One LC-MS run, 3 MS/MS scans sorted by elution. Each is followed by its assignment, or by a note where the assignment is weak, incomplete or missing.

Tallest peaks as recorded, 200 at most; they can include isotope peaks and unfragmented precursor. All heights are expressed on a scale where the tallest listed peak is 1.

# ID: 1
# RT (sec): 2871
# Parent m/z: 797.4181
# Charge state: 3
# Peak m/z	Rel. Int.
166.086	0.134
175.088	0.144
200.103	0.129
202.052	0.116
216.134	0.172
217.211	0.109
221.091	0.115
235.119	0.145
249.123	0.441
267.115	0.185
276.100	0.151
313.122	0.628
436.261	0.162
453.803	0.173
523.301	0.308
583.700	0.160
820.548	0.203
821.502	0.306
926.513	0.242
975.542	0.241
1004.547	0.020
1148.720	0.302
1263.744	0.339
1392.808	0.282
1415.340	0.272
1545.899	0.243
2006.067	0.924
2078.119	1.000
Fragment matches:
* 166.086 = y1
* 200.103 = int. AAG
* 216.134 = b2
* 249.123 = y2-CH4SO
* 276.100 = int. GAM[+15.9949]
* 313.122 = y2
* 523.301 = b5
* 821.502 = b8
* 975.542 = b19++
* 1148.720 = b11
* 1263.744 = b12
* 1392.808 = b13
* 2078.119 = b21
ID: SKAVHKAVLTIDEKGTEAAGAM[+15.9949]F
Certainty: fairly high, 90%
Other contenders: none
Modified residues: oxidation on M22
Calculated monoisotopic mass: 2389.2311 Da
Precursor mass error: +0.6 ppm
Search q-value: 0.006
Organism: Homo sapiens

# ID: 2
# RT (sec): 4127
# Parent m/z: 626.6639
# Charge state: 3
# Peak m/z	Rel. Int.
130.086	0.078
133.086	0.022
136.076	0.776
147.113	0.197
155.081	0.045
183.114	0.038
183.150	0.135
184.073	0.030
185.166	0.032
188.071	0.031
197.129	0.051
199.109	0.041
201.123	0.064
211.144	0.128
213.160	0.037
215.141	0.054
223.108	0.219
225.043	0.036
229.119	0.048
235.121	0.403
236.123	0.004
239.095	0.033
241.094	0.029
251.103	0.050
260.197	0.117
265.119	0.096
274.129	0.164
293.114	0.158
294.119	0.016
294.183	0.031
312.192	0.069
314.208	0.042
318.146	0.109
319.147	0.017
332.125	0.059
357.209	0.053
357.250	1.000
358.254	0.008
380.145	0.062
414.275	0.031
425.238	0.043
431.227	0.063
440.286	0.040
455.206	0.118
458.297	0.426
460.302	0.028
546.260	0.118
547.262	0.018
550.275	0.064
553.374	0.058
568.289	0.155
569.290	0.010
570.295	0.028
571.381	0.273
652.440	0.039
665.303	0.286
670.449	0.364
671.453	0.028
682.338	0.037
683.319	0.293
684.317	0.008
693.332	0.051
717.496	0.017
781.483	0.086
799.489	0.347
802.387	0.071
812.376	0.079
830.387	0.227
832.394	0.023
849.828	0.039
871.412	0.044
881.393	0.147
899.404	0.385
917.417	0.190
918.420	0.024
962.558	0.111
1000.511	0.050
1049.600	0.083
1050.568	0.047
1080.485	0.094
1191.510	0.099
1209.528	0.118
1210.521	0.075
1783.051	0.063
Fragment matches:
* 130.086 = y1-NH3
* 136.076 = immonium Y
* 147.113 = y1
* 155.081 = int. PG
* 183.150 = int. PL-CO
* 185.166 = int. VL-CO
* 197.129 = int. LT-H2O
* 199.109 = int. TP
* 201.123 = int. EV-CO
* 211.144 = int. PL
* 213.160 = int. VL
* 215.141 = int. LT
* 223.108 = int. SY-CO
* 229.119 = int. EV
* 235.121 = b2
* 236.123 = b2 isotope
* 251.103 = int. SY
* 260.197 = y2
* 265.119 = int. YE-CO
* 274.129 = b3-H2O
* 293.114 = int. YE
* 294.119 = int. YE isotope
* 294.183 = int. LTP-H2O
* 312.192 = int. LTP
* 314.208 = int. VLT
* 318.146 = int. PGY
* 319.147 = int. PGY isotope
* 357.250 = y3
* 358.254 = y3 isotope
* 380.145 = int. SYE
* 431.227 = int. PGYI
* 440.286 = y4-H2O
* 455.206 = b4
* 458.297 = y4
* 550.275 = b5-H2O
* 553.374 = y5-H2O
* 568.289 = b5
* 569.290 = b5 isotope
* 571.381 = y5
* 652.440 = y6-H2O
* 665.303 = b6-NH3
* 670.449 = y6
* 671.453 = y6 isotope
* 682.338 = b6
* 781.483 = y7-H2O
* 799.489 = y7
* 812.376 = b7-NH3
* 899.404 = b8-NH3
* 962.558 = y8
* 1049.600 = y9
* 1191.510 = b10-NH3
ID: HPGYINFSYEVLTPLK
Certainty: high, 99%
Other contenders: none
Modified residues: none
Calculated monoisotopic mass: 1876.9723 Da
Precursor mass error: -1.3 ppm
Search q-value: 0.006
Organism: Homo sapiens

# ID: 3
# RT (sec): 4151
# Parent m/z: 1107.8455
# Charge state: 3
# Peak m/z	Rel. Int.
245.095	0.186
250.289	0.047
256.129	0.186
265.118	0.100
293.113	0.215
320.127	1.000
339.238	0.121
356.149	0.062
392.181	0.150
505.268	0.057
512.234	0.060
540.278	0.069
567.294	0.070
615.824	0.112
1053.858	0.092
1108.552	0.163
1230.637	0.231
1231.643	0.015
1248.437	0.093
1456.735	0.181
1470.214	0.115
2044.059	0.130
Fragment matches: no assignments
ID: no peptide assigned

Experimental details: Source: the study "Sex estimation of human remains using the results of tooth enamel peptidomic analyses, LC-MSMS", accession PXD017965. Organism: Homo sapiens. The study tests whether LC-MS/MS peptidomics of tooth enamel can estimate the sex of human remains by detecting X- and Y-chromosome amelogenin peptides. Teeth from 23 individuals of different archaeological age, preservation state and tooth generation (deciduous and permanent) were acid-etched and analysed. Two teeth were etched three times in succession; the others were etched once. Enamel etched with 1.5 M HCl (three 4-min or one 10-min incubation), dried, desalted on SDB-XC StageTips; nanoLC on 50 cm C18 column, Q Exactive Plus, data-dependent HCD MS/MS. Experimental condition: material: tooth enamel (archaeological remains). Measurement was carried out with no protease digestion.